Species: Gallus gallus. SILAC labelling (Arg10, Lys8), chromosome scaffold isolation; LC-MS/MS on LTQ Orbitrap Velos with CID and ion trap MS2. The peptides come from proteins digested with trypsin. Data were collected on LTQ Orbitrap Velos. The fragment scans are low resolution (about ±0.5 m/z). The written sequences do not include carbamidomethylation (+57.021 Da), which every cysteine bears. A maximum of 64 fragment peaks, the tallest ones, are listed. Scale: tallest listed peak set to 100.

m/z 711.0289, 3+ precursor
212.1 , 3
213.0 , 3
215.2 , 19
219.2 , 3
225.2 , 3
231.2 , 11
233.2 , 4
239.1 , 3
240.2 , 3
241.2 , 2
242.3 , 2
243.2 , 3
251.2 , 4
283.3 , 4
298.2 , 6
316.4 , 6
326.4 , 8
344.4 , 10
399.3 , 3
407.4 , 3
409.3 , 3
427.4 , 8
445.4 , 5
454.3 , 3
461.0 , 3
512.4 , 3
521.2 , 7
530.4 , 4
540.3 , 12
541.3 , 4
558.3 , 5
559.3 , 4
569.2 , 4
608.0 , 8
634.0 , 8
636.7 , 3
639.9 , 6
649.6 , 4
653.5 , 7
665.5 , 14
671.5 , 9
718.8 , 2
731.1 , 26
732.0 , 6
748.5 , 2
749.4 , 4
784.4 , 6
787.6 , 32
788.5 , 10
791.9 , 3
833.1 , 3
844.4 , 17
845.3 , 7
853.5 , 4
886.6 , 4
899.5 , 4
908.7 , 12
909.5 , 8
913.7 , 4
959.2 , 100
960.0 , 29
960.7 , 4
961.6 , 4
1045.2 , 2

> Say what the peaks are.
407.4 y3, 521.2 y4, 649.6 y5, 748.5 y6, 665.5 y11^2+, 731.1 y12^2+, 787.6 y13^2+, 844.4 y14^2+, 908.7 y15^2+, 959.2 y16^2+, 215.2 b2, 316.4 b3, 445.4 b4, 558.3 b5, 671.5 b6, 634.0 y16-H2O^3+, 298.2 b3-H2O, 540.3 b5-H2O, 784.4 b7-H2O, 541.3 b5-H2O isotope

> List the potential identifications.
TLTELIMDAEEHVKNPYK
Estimated probability: 99%

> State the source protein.
Nucleolar transcription factor 1 (UBTF, A0A8V1A889), residues 58 to 75.

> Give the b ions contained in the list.
b2, b3, b4, b5 and b6.

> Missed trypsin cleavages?
1, located after K14.

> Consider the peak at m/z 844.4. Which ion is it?
m/z 844.4 = y14^2+; the last 14 residues (LIMDAEEHVKNPYK), charge 2+.